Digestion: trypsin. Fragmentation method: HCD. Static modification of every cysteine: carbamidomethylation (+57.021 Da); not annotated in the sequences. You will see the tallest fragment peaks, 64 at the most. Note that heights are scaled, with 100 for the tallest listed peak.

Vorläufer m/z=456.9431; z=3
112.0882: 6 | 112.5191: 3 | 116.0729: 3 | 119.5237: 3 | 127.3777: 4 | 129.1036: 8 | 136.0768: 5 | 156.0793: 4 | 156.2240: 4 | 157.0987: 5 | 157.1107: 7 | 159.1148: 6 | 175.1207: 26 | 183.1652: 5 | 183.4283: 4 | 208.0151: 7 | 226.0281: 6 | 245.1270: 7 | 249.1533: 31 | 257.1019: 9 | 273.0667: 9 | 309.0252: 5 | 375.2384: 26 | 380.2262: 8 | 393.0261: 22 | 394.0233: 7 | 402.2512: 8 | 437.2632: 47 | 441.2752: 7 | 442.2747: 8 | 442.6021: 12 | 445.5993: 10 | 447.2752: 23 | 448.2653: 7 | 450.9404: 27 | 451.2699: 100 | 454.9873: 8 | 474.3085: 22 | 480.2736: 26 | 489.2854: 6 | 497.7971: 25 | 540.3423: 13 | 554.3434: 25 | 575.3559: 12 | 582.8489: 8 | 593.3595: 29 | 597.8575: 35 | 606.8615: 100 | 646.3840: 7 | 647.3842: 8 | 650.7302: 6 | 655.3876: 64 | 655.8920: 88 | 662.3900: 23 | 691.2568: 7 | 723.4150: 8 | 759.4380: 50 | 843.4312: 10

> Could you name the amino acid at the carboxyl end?
The residue is arginine (R).

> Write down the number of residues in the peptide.
12 amino acid residues.

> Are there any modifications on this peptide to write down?
No, there is none to report.

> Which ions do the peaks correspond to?
175.12 = y1 +R, 375.24 = y3 +LS, 474.31 = y4 +V, 575.36 = y5 +T, 662.39 = y6 +S, 759.44 = y7 +P, 380.23 = y7 2+, 606.86 = y11 2+, 249.15 = b4 2+, 448.27 = b8 2+, 497.80 = b9 2+ +V, 554.34 = b10 2+ +L, 597.86 = b11 2+ +S, 157.11 = y1-H2O, 245.13 = y2-NH3, 480.27 = b4-NH3, 593.36 = b5-NH3, 489.29 = b9-NH3 2+, 450.94 = parent-H2O 3+, 451.27 = parent-NH3 3+, 112.09 = immonium R-NH3

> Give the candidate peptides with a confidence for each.
RPSRIPSTVLSR
Confidence: near certain, 99%

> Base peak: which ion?
m/z 451.2699 is assigned as parent-NH3 3+, that is, the whole peptide after loss of ammonia.